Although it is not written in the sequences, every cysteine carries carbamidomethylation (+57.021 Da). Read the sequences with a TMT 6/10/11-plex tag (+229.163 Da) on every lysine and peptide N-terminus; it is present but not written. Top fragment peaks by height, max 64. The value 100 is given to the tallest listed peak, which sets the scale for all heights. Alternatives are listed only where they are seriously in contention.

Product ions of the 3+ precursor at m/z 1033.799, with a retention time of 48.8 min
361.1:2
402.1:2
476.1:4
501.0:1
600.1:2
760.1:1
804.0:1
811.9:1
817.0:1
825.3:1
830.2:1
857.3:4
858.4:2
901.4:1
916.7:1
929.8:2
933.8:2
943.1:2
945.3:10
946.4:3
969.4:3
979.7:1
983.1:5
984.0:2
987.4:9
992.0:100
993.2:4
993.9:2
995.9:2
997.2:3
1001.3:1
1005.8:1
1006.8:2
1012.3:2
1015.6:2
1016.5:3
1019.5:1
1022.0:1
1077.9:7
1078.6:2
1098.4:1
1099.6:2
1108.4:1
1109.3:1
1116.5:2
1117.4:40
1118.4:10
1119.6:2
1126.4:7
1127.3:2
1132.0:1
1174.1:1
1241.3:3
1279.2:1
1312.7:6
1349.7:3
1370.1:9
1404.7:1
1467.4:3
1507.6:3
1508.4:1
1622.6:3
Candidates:
1. GDVVTEDGDPYVRPEDENYEDDSVR | very high, 99%
Mods: only the fixed ones
Molecular formula: C127[13C]4H196N33[15N]O53
Share of listed intensity explained: 73%
Protein: Dystrobrevin alpha (DTNA, A0A8D0QKB7)
Residues: 709-733
Measured neutral mass: 3098.375 Da
Order taken from the database: G1-D2, V3-D7, G8-D9, P10-R13, P14-D16, N18-D21, S23-R25
Peak annotations: y3 at 361.1; y4 at 476.1; y8 at 997.2; y9 at 1126.4; y12 at 1467.4; y16^2+ at 992.0; y18^2+ at 1077.9; y23^2+ at 1349.7; b2 at 402.1; b7 at 945.3; b9 at 1117.4; b16^2+ at 987.4; b21^2+ at 1312.7; b22^2+ at 1370.1; b7 M+1 at 946.4; b9 M+1 at 1118.4; y9 M+1 at 1127.3

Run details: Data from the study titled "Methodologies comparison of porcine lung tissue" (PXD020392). Organism: Sus scrofa domesticus. Conditions of this sample: material: lung tissue; tmt mix: control and hydrogen sulfide inhalation lung samples; fraction: fraction 4. Protease used: trypsin. Precursors were fragmented using CID; instrument: Orbitrap Fusion Lumos. Low-resolution MS/MS; allow 0.5 m/z on fragment masses.